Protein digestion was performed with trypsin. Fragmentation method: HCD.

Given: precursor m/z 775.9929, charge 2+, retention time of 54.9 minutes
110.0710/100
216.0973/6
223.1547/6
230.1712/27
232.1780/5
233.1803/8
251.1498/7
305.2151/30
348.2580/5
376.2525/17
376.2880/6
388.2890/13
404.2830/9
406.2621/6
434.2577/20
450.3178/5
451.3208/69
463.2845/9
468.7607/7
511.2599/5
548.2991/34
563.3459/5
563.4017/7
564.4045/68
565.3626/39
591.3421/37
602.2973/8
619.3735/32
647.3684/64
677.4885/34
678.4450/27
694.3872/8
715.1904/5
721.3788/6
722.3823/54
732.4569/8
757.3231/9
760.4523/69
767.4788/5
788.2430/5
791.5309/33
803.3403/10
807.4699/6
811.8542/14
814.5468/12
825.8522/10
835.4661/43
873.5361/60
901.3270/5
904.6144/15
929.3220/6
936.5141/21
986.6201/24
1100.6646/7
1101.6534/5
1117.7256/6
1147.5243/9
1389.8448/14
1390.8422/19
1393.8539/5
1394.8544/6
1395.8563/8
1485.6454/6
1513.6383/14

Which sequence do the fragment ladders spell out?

For precursor m/z 775.9929 and charge 2+: neutral mass 1549.971 Da.

The y series goes from the C-terminus, and its starting value is water plus a proton (19.018):
y1 451.3208: +432.3030 = K(+304.21)
y2 565.3626: +114.0418 = N
y3 678.4450: +113.0824 = L/I
y4 791.5309: +113.0859 = L/I
y5 904.6144: +113.0835 = L/I
y7 1117.7256: +213.1112 = a gap that may be G + R, or N + V (this step gives no order)
Remainder from the last y ion to MH+: 433.25 = E with the terminal +304.21

Reading the b ions from the N-terminus, with a proton (1.007) as the start:
b1 434.2577: +433.2504 = E with the terminal +304.21
b2 548.2991: +114.0414 = N
b3 647.3684: +99.0693 = V
b4 760.4523: +113.0839 = L/I
b5 873.5361: +113.0838 = L/I
b6 986.6201: +113.0840 = L/I
b7 1100.6646: +114.0445 = N
The gap from the last b ion to the whole peptide (MH+, less water) is 432.30, which corresponds to K(+304.21)

With a calculated mass of 1549.969 Da, [+304.2071]-ENVILINK[+304.2071] is the matched peptide. The steps do not tell L from I, so the letters chosen there are not shown by the ladders.

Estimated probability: 0.99
Peak labels: {"cleaved tag": 305.2151, "a1": 406.2621, "b1": 434.2577, "y1": 451.3208, "b2": 548.2991, "y2": 565.3626, "a3": 619.3735, "b3": 647.3684, "y3": 678.4450, "a4": 732.4569, "b4": 760.4523, "parent-NH3(2+)": 767.4788, "y4": 791.5309, "b5": 873.5361, "y5": 904.6144, "b6": 986.6201, "b7": 1100.6646, "y7": 1117.7256}